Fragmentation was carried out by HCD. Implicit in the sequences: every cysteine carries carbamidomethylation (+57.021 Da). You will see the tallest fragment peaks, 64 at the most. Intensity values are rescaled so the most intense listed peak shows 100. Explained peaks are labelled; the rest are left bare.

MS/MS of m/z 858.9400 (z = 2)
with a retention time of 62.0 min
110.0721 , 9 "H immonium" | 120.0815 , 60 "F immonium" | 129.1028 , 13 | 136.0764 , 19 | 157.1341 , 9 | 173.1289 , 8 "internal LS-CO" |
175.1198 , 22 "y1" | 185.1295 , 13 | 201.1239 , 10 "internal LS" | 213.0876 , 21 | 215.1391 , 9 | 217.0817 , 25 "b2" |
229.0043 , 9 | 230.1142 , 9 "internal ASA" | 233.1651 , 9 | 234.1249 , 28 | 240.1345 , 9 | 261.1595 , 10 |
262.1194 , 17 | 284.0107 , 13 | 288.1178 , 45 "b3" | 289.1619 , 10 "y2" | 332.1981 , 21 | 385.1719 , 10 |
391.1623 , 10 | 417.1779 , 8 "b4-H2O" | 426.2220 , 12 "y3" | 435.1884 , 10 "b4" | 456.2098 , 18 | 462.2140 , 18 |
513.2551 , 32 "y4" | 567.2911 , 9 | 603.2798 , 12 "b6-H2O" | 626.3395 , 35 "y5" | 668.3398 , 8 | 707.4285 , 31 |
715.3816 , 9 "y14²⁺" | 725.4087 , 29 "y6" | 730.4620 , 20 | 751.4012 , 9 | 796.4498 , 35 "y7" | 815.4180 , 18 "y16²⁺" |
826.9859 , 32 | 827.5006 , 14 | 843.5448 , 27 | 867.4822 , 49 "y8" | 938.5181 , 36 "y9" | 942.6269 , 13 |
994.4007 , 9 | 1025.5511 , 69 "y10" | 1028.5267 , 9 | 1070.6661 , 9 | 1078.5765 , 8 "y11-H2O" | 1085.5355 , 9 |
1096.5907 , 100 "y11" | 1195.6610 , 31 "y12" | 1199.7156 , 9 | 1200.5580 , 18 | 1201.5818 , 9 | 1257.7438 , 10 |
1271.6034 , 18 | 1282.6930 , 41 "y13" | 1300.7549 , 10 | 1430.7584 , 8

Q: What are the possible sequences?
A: SEAFSVASAAAVLSHNR
Estimated confidence: 99%
Alternatives: -